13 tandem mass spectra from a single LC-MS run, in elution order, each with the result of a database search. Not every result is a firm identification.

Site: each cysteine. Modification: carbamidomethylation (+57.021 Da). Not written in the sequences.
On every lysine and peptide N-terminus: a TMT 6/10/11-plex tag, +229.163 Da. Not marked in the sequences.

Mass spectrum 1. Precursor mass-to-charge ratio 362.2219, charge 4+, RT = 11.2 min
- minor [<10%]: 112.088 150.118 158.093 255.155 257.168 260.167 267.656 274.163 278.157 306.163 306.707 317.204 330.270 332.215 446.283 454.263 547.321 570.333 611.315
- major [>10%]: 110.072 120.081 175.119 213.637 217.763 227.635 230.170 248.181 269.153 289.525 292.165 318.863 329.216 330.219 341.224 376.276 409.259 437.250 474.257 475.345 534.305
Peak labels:
110.072  H immonium
230.170  whole tag
175.119  y1
534.305  y4
269.153  b3-H2O(2+)
437.250  y3
227.635  b2(2+)
454.263  b2
158.093  y1-NH3
446.283  y5(2+)
267.656  y4(2+)
317.204  b1
278.157  b3(2+)
112.088  R-NH3 immonium
Likeliest peptide: SHTKPYVR 99%
Theoretical neutral mass: 1444.8556 Da
Precursor error: +2.0 ppm
Matched intensity: 41%
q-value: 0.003
Species: Rattus norvegicus
Measured neutral mass: 1444.858 Da
Specificity: one end was not made by the enzyme
Order not shown by the fragments: Y6-V7

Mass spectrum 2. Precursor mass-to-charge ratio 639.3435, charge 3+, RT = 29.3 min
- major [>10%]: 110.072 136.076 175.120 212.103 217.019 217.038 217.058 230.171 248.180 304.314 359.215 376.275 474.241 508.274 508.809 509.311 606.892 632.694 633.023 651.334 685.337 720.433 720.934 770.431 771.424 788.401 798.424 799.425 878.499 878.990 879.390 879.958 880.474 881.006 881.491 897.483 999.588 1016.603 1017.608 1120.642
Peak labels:
230.171  whole tag
110.072  H immonium
376.275  y1
651.334  y3
788.401  y4
508.274  b7(2+)
Likeliest peptide: TFAHLSELHCDK 55%
Measured neutral mass: 1915.009 Da

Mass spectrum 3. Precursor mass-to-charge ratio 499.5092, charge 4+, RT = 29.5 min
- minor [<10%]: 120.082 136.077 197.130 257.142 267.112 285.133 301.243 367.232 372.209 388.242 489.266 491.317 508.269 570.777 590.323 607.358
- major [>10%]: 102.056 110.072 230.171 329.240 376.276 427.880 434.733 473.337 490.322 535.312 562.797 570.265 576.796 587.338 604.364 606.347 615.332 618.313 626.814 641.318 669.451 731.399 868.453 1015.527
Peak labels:
110.072  H immonium
230.171  whole tag
376.276  y1
606.347  b4
102.056  E immonium
626.814  y8(2+)
570.265  y7(2+)
535.312  b3
257.142  y2(2+)
120.082  F immonium
372.209  b5(2+)
388.242  b2
Likeliest peptide: GTFAHLSELHCDK + a sodium ion in place of a proton (+21.982 Da) (site open) 90%
Measured neutral mass: 1994.008 Da

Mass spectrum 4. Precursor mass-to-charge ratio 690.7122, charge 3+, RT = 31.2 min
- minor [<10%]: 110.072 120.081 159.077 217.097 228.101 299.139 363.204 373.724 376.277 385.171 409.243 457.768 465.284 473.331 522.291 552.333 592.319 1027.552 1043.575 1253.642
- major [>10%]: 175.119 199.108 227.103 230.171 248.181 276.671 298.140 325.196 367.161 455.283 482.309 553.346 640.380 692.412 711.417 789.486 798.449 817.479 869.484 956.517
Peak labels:
817.479  b6
455.283  b2
482.309  y4
798.449  y8
640.380  y6
227.103  PE internal
298.140  APE internal
711.417  y7
956.517  y10
553.346  y5
230.171  whole tag
199.108  PE-CO internal
869.484  y9
789.486  a6
175.119  y1
465.284  y4-NH3
1027.552  y11
1043.575  b8
385.171  PEAS internal
1253.642  y13
363.204  PPPA internal
159.077  AS internal
552.333  b3
Likeliest peptide: PQPPPAPEASASASAPPLR 99%
Theoretical neutral mass: 2069.1108 Da
Precursor error: +1.9 ppm
Matched intensity: 76%
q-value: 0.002
Species: Rattus norvegicus
Measured neutral mass: 2069.115 Da
Specificity: one end was not made by the enzyme
Order not shown by the fragments: P1-Q2, P4-A6, P7-E8, P16-L18

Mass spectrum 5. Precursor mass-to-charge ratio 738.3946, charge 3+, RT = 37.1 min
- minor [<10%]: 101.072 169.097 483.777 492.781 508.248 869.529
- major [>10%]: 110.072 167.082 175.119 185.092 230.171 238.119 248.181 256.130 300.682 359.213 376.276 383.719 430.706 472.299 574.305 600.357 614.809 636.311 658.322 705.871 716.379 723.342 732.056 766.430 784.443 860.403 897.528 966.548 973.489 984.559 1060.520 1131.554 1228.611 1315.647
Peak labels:
600.357  b3
860.403  y7
723.342  y6
1228.611  y11
110.072  H immonium
984.559  b7
614.809  y11(2+)
784.443  b5
230.171  whole tag
897.528  b6
430.706  y7(2+)
766.430  b5-H2O
1060.520  y9
175.119  y1
472.299  b2
1315.647  y12
256.130  SPA internal
658.322  y12(2+)
973.489  y8
1131.554  y10
167.082  PS-H2O internal
238.119  SPA-H2O internal
636.311  y5
732.056  p-H2O(3+)
185.092  PS internal
966.548  b7-H2O
359.213  b1
508.248  y4
169.097  PA internal
101.072  Q immonium
869.529  a6
Likeliest peptide: ELQPSLSPASLHSQGFER with an M+1 precursor 99%
Theoretical neutral mass: 2211.1487 Da
Matched intensity: 81%
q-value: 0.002
Measured neutral mass: 2212.162 Da (M+1 peak)
Order not shown by the fragments: P4-S5, G15-E17

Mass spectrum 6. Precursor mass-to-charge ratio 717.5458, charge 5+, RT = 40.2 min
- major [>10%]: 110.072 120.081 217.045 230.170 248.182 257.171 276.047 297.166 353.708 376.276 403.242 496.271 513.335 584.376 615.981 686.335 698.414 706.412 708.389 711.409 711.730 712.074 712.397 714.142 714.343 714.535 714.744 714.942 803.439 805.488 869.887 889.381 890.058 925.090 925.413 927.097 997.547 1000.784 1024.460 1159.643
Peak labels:
376.276  y1
110.072  H immonium
230.170  whole tag
513.335  y2
257.171  y2(2+)
714.343  p-NH3(5+) iso1
353.708  b4(2+)
714.142  p-NH3(5+)
403.242  b5(2+)
889.381  y19(3+)
1000.784  b22(3+)
120.081  F immonium
805.488  b5
496.271  b2
698.414  y4
297.166  b3(2+)
706.412  b4
869.887  b12(2+)
1024.460  b23(3+)
615.981  y13(3+)
584.376  y3
Likeliest peptide: HEPLVLFCESCDTLTCRDCQLNAHK + a sodium ion in place of a proton (+21.982 Da) (site open) 40%
Measured neutral mass: 3582.693 Da

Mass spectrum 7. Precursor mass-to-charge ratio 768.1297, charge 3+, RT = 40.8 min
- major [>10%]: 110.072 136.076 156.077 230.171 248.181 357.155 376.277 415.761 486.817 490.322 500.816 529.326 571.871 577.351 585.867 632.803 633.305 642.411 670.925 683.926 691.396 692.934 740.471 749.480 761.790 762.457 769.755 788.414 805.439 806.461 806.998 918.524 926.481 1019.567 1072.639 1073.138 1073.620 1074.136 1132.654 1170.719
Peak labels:
585.867  b7(2+)
805.439  y5
642.411  b8(2+)
762.457  p-NH3(3+)
415.761  b3(2+)
692.934  b9(2+)
529.326  b6(2+)
230.171  whole tag
683.926  b9-H2O(2+)
691.396  y4
1019.567  y7
376.277  y1
577.351  y3
918.524  y6
490.322  y2
1132.654  y8
740.471  b10-H2O(2+)
749.480  b10(2+)
500.816  b5(2+)
788.414  y5-NH3
1170.719  b7
Likeliest peptide: KQN(deam)GIGILTLNNSNK 95%
Theoretical neutral mass: 2301.3625 Da
Precursor error: +2.1 ppm
Matched intensity: 71%
Species: Rattus norvegicus
Measured neutral mass: 2301.367 Da
Order not shown by the fragments: K1-N3, G4-I5

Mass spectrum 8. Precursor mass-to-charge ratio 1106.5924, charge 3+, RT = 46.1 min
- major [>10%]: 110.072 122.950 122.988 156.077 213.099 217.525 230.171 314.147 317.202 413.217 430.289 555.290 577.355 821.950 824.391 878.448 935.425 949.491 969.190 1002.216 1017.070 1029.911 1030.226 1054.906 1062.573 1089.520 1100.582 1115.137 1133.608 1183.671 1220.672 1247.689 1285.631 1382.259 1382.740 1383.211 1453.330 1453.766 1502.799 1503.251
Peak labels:
1017.070  b15(2+)
156.077  y1
314.147  y3
878.448  b6
555.290  y6
1247.689  b19(2+)
1285.631  y13
824.391  y9
1183.671  b18(2+)
213.099  y2
230.171  whole tag
1382.259  b22(2+)
1115.137  b17(2+)
1100.582  p-H2O(3+)
1062.573  b8
949.491  b7
821.950  y14(2+)
430.289  b2
413.217  y4
935.425  y10-NH3
1133.608  b9
1089.520  y11
317.202  b1
110.072  H immonium
1502.799  b25(2+)
577.355  b3
1220.672  y22(2+)
Likeliest peptide: SIFGEDALANVSIEKPVHQGPDAAVTGH 99%
Theoretical neutral mass: 3316.7457 Da
Precursor error: +2.9 ppm
Matched intensity: 72%
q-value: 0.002
Species: Rattus norvegicus
Measured neutral mass: 3316.755 Da
Specificity: one end was not made by the enzyme
Order not shown by the fragments: G4-D6, N10-E14, P16-V17, G20-D22

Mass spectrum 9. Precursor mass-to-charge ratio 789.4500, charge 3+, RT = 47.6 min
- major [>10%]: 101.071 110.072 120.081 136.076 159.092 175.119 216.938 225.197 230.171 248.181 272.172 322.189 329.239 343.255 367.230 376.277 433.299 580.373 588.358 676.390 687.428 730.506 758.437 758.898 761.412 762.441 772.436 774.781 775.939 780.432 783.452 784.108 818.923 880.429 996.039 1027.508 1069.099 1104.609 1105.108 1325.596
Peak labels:
230.171  whole tag
376.277  y1
730.506  y4
783.452  p-H2O(3+)
588.358  b4
101.071  Q immonium
687.428  b5
Likeliest peptide: STAVVEQGGIQTVDQLIK + a sodium ion in place of a proton (+21.982 Da) (site open) 40%
Measured neutral mass: 2365.328 Da

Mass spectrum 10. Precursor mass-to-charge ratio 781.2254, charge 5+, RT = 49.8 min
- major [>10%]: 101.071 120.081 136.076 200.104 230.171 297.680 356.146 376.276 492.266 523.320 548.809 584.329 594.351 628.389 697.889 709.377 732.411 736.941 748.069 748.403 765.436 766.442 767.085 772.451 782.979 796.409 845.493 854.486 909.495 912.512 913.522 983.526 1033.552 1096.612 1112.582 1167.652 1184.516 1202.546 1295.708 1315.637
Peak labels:
983.526  b7
796.409  y5
376.276  y1
628.389  b4
732.411  y5-CH4SO
909.495  y6
356.146  PEE internal
709.377  y4
1096.612  b8
594.351  y3
1167.652  b9
230.171  whole tag
854.486  b6
845.493  y6-CH4SO
200.104  AQ internal
101.071  Q immonium
1295.708  b10
297.680  y3(2+)
Likeliest peptide: PVTTPEEIAQVATISANGDKDIGNIISDAM(ox)K 90%
Theoretical neutral mass: 3901.0963 Da
Precursor error: -1.5 ppm
Matched intensity: 55%
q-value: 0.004
Measured neutral mass: 3901.091 Da
Order not shown by the fragments: P1-T4, P5-E6, V11-I25, A29-M30

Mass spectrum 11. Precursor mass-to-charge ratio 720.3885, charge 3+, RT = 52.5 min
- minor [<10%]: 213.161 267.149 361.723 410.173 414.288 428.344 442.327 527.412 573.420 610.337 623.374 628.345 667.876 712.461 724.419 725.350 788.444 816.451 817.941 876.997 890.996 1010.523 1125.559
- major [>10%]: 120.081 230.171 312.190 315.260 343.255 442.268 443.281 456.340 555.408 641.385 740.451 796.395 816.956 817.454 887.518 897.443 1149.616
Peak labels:
120.081  F immonium
740.451  b5
230.171  whole tag
897.443  y9
887.518  b6
796.395  y8
443.281  b2
641.385  b4
1149.616  b8
410.173  FFD internal
1125.559  y11
623.374  b4-H2O
725.350  y7
628.345  y6
1010.523  y10
610.337  y6-H2O
712.461  a5
Likeliest peptide: VNPTVFFDITAD(-h2o)GEPLGR 70%; else VNPTVFFDITADGE(-h2o)PLGR 15%
Positional isomers that this scan does not fully resolve.
Measured neutral mass: 2158.144 Da

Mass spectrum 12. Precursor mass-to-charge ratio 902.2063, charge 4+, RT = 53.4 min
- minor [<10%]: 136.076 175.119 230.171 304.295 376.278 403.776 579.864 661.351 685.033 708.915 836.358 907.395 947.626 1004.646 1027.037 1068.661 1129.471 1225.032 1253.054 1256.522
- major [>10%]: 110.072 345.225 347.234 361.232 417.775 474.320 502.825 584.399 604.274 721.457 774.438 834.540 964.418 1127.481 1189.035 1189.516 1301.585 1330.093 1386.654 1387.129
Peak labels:
361.232  b5(2+)
417.775  b6(2+)
1330.093  y26(2+)
584.399  b4
721.457  b5
110.072  H immonium
1301.585  y25(2+)
964.418  y9
1127.481  y10
502.825  b8(2+)
345.225  y3
1189.035  y22(2+)
474.320  b7(2+)
834.540  b6
1027.037  b19(2+)
1256.522  y11
836.358  y7
136.076  Y immonium
175.119  y1
947.626  b7
1004.646  b8
1253.054  y24(2+)
579.864  b10(2+)
907.395  y8
230.171  whole tag
Likeliest peptide: ILGAHILGPGAGEMVNEAALALEYGASCEDVAR plus a sodium ion in place of a proton (+21.982 Da), site not determined 90%
Species: Rattus norvegicus
Measured neutral mass: 3604.796 Da

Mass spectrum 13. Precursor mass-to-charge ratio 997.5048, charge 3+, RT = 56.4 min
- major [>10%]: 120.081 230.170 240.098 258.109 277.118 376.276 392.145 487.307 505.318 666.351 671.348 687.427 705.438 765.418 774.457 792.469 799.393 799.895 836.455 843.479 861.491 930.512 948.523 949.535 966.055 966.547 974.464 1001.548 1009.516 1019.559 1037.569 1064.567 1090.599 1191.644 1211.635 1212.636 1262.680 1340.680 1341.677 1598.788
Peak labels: no assignments
Likeliest peptide: not identified
Measured neutral mass: 2989.493 Da

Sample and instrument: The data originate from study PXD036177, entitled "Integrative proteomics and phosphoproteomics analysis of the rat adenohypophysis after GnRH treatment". The sample derives from Rattus norvegicus. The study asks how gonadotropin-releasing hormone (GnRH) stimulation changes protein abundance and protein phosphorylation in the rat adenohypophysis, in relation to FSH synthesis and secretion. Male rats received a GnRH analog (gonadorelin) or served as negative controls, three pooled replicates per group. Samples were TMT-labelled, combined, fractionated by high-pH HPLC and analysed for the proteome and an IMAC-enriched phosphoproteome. Sample conditions: material: adenohypophysis; multiplexed conditions: negative control and GnRH (gonadorelin) treated. The enzyme used for digestion was trypsin. Fragment spectra were generated by HCD and measured on Q Exactive HF.